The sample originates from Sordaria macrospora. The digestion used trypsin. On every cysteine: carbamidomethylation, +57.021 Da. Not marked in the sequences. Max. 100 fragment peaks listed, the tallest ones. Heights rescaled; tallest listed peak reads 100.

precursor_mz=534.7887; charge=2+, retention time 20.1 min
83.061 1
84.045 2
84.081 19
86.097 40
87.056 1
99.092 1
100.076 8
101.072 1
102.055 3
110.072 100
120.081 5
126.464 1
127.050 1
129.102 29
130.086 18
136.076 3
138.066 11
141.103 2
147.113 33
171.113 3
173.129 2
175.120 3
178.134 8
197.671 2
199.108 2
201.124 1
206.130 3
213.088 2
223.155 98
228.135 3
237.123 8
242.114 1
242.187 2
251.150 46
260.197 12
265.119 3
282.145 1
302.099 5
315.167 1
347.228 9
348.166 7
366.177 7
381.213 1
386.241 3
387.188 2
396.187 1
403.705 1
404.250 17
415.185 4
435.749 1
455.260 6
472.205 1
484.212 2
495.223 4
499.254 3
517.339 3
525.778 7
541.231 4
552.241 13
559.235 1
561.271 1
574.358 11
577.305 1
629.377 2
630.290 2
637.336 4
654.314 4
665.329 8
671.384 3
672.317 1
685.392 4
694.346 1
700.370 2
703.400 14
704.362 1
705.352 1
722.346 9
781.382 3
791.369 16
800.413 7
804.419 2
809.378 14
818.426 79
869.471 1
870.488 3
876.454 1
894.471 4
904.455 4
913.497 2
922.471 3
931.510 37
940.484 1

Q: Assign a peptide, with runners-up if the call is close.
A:
1. HIDEGIGSLK 0.99

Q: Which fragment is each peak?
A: 84.05 (imm E-H2O); 84.08 (imm K-NH3); 86.10 (imm L/I); 102.06 (imm E); 110.07 (imm H); 129.10 (y1-H2O); 130.09 (y1-NH3); 147.11 (y1); 171.11 (int GI); 173.13 (int SL-CO); 201.12 (int SL); 223.16 (a2); 228.14 (int GIG); 242.19 (y2-H2O); 251.15 (b2); 260.20 (y2); 302.10 (int DEG); 315.17 (int GIGS); 347.23 (y3); 348.17 (b3-H2O); 366.18 (b3); 386.24 (y4-H2O); 396.19 (b8-H2O++); 404.25 (y4); 415.19 (int IDEG); 495.22 (b4); 517.34 (y5); 525.78 (precursor-H2O++); 552.24 (b5); 574.36 (y6); 665.33 (b6); 685.39 (y7-H2O); 703.40 (y7); 722.35 (b7); 781.38 (a8); 791.37 (b8-H2O); 800.41 (y8-H2O); 809.38 (b8); 818.43 (y8); 894.47 (a9); 904.46 (b9-H2O); 913.50 (y9-H2O); 922.47 (b9); 931.51 (y9)

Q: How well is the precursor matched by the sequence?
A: Error +1.6 ppm vs. calculated m/z 534.7878.